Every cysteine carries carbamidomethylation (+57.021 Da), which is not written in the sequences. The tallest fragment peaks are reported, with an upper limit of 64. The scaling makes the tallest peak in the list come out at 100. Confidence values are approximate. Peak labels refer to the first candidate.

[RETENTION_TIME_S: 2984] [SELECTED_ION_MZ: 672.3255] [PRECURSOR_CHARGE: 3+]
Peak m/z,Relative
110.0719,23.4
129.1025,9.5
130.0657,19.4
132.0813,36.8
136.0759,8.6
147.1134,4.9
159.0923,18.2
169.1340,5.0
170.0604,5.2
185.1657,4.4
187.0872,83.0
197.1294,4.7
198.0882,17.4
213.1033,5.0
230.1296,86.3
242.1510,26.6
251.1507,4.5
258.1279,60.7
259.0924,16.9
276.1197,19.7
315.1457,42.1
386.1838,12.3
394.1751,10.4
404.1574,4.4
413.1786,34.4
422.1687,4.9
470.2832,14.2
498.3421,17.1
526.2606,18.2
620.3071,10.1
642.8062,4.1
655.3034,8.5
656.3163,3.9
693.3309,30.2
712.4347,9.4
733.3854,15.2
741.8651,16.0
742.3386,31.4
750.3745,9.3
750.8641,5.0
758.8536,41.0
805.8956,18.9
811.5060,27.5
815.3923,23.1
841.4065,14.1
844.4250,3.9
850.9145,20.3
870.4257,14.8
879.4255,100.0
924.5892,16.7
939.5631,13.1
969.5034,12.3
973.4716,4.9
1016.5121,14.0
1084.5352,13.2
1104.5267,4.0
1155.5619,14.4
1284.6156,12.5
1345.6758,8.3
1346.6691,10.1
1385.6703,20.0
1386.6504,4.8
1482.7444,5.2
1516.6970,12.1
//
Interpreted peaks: 276.1197 is y2 +QE, 413.1786 is y3 +H, 526.2606 is y4 +L, 655.3034 is y5 +E, 742.3386 is y6 +S, 841.4065 is y7 +V, 969.5034 is y8 +K, 1084.5352 is y9 +D, 1155.5619 is y10 +A, 1284.6156 is y11 +E, 642.8062 is y11^2, 1385.6703 is y12 +T, 693.3309 is y12^2, 1516.6970 is y13 +M, 758.8536 is y13^2, 815.3923 is y14^2 +I, 850.9145 is y15^2 +A, 879.4255 is y16^2 +G, 258.1279 is b2 +AW, 315.1457 is b3 +G, 386.1838 is b4 +A, 870.4257 is b16^2, 259.0924 is y2-NH3, 198.0882 is y3-H2O^2, 230.1296 is a2, 242.1510 is internal GAI, 251.1507 is internal LH, 110.0719 is Imm-H, 159.0923 is Imm-W
Match: AWGAIMTEADKVSELHQE
How sure: very high, 99%
Close rivals: n/a
Modified residues: none | Monoisotopic mass: 2013.9466 Da | Error: +4.0 ppm | Share of listed intensity explained: 63% | Bond coverage: 15 of 17 | Protein match: Protein kinase C and casein kinase substrate in neurons protein 1 (PACSIN1, Q9BY11) | Species: Homo sapiens | Precursor neutral mass: 2013.955 Da

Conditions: Taxonomy: Homo sapiens. Which fragmentation method? HCD.